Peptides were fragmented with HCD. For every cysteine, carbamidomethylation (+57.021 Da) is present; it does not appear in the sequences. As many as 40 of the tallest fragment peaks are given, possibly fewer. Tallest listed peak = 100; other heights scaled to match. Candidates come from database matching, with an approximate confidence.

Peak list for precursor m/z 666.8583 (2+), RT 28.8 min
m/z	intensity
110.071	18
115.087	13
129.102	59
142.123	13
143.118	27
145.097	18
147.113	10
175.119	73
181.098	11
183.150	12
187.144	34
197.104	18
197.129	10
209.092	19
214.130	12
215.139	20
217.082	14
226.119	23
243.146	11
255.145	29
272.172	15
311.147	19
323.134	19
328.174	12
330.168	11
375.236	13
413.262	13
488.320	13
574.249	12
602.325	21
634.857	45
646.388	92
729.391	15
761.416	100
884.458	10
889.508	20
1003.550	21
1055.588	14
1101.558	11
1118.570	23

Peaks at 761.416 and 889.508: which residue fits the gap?
Here the gap is 128.092, a match for lysine (K) with its residue mass of 128.095.

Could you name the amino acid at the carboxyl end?
Arginine, R.

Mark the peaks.
175.119: y(1) +R, 375.236: y(3) +TV, 488.320: y(4) +I, 646.388: y(6) +GT, 761.416: y(7) +D, 889.508: y(8) +K, 1003.550: y(9) +N, 1118.570: y(10) +D, 215.139: b(2) +IT, 330.168: b(3) +D, 1101.558: y(10)-NH3, 197.129: b(2)-H2O, 187.144: a(2), 217.082: internal TD, 243.146: internal NK

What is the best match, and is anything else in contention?
ITDNKDGTITVR
Confidence in the match: very strong
Alternatives: nothing close

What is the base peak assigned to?
The ion y(7) accounts for m/z 761.416: the last 7 residues (DGTITVR), charge 1+.